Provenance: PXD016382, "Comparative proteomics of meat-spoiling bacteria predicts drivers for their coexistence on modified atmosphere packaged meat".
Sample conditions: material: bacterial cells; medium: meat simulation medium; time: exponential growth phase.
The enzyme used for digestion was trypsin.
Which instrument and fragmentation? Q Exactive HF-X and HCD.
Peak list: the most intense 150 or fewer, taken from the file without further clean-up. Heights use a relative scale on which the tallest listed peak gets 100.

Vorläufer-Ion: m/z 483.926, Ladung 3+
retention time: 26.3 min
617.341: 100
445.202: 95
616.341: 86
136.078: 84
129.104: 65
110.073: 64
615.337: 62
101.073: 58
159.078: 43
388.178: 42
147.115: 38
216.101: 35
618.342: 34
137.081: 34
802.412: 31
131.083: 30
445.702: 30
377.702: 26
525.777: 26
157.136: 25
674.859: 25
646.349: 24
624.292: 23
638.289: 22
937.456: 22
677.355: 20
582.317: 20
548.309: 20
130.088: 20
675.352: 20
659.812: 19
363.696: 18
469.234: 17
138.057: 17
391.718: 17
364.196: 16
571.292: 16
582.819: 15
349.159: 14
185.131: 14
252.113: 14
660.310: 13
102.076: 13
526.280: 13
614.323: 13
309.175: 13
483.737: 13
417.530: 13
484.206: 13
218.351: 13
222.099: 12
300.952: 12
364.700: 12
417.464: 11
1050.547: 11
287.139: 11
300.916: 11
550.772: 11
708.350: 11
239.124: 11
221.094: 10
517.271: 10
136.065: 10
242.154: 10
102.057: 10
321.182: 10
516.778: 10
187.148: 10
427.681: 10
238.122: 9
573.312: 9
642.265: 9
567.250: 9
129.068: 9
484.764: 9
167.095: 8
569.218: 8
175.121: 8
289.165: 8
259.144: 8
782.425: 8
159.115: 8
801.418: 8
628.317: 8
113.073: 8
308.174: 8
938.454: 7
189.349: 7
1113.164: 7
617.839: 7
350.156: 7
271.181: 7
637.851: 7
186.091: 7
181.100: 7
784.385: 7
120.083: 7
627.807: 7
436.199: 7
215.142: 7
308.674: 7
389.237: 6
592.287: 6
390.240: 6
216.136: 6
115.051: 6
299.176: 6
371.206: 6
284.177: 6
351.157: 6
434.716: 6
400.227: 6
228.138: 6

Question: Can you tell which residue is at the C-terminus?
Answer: Lysine, written K.

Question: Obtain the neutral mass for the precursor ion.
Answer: It comes to 1448.756 Da, via (m/z − 1.00728) × 3.

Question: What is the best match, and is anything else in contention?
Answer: {"TGGAILTQHAESHK": 0.99}

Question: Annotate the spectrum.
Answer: 101.073 (immonium Q); 102.057 (immonium E); 102.076 (immonium Q+i); 110.073 (immonium H); 129.104 (y1-H2O); 130.088 (y1-NH3); 131.083 (a2); 147.115 (y1); 159.078 (b2); 186.091 (internal GGA); 216.101 (b3); 242.154 (internal GAI); 259.144 (a4); 284.177 (y2); 287.139 (b4); 299.176 (internal GGAI); 371.206 (y3); 400.227 (b5); 469.234 (y8²⁺); 516.778 (y9-H2O²⁺); 525.777 (y9²⁺); 526.280 (y9²⁺+i); 571.292 (y5); 573.312 (y10-H2O²⁺); 582.317 (y10²⁺); 582.819 (y10²⁺+i); 646.349 (y12²⁺); 674.859 (y13²⁺); 708.350 (y6); 937.456 (y8); 938.454 (y8+i); 1050.547 (y9)

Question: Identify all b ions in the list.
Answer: b2, b3, b4 and b5.